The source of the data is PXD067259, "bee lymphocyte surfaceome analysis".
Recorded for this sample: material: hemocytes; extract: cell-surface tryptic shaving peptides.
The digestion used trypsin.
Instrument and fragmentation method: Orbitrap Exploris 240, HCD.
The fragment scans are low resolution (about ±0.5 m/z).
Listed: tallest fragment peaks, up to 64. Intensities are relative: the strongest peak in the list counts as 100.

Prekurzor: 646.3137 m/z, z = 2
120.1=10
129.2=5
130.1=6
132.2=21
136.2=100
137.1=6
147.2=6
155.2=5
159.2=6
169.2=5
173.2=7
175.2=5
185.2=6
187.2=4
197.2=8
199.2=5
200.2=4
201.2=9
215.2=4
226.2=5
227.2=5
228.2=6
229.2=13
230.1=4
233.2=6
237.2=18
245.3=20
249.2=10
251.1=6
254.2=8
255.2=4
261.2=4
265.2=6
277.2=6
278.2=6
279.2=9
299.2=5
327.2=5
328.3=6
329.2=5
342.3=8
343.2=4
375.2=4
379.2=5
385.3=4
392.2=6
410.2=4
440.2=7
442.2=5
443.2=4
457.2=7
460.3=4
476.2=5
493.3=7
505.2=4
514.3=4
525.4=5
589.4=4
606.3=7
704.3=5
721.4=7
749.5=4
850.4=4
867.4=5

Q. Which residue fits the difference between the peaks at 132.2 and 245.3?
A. For a gap of 113.1, the match is leucine or isoleucine (L/I), with residue mass 113.1.

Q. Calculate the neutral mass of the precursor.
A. By the relation M = (m/z − 1.00728) × 2, M is 1290.613 Da.

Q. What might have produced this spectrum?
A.
1) TYNNIDYYLL	0.99

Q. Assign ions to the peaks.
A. 132.2 = y1+ | 136.2 = immonium Y | 227.2 = y2-H2O+ | 237.2 = a2+ | 245.3 = y2+ | 265.2 = b2+ | 379.2 = b3+ | 476.2 = b4-NH3+ | 493.3 = b4+ | 589.4 = b5-NH3+ | 606.3 = b5+ | 704.3 = b6-NH3+ | 721.4 = b6+ | 867.4 = b7-NH3+

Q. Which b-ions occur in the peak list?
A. b2, b3, b4, b5 and b6.